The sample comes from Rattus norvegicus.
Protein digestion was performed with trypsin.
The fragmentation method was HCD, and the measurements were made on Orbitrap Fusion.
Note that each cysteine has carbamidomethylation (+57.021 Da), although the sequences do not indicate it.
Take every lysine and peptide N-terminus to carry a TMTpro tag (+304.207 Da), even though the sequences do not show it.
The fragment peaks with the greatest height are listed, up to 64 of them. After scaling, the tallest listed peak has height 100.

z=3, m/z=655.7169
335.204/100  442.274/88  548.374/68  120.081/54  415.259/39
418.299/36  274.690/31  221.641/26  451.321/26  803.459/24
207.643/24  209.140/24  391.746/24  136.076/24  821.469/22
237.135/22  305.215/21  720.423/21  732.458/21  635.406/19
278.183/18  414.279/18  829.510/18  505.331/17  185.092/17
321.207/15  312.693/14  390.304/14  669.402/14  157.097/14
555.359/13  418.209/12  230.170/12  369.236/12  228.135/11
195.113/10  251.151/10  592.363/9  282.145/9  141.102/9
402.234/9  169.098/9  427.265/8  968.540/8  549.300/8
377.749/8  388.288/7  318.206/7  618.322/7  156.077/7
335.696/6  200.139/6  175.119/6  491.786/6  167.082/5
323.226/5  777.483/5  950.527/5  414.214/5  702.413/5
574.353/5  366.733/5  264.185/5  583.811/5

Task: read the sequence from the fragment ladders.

The precursor is at m/z 655.7169, its charge is 3+, and its neutral mass is 1964.129 Da.

In the y series, reading runs from the C-terminus and begins at water plus a proton (19.018):
y1 451.321: +432.303 = K(+304.21)
y2 548.374: +97.053 = P
y3 635.406: +87.032 = S
y4 732.458: +97.052 = P
y5 829.510: +97.052 = P
Delta mass, final y ion to intact peptide (MH+): 1135.63 = a gap that this step does not resolve

b series, reading in from the N-terminus, initial value a proton (1.007):
b1 418.299: +417.292 = L/I with the terminal +304.21
b2 505.331: +87.032 = S
b3 592.363: +87.032 = S
b4 720.423: +128.060 = Q
b5 821.469: +101.046 = T
b6 968.540: +147.071 = F

b 968.540 plus y 829.510 differs from the neutral mass plus two protons by 168.09 = possibly A + P (order not shown)

So far the sequence reads LSSQTF[168.09 Da]PPSPK, with masses in place of the unread parts. Read L as L or I.

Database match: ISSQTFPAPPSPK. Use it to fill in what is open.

The gap of 168.09 is PA, calculated 168.090.
The whole peptide comes to 1964.123 Da, against 1964.129 measured.

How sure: 0.99
Annotation:
mz,ion
451.321,y1 +K
548.374,y2 +P
274.690,y2²⁺
635.406,y3 +S
318.206,y3²⁺
732.458,y4 +P
366.733,y4²⁺
829.510,y5 +P
415.259,y5²⁺
418.299,b1 +I
505.331,b2 +S
592.363,b3 +S
720.423,b4 +Q
821.469,b5 +T
968.540,b6 +F
574.353,b3-H2O
702.413,b4-H2O
803.459,b5-H2O
950.527,b6-H2O
390.304,a1
141.102,int PA-CO
157.097,int PS-CO
167.082,int PS-H2O
169.098,int PA
185.092,int PS
195.113,int PP
282.145,int PPS
120.081,immonium F
305.215,tag ion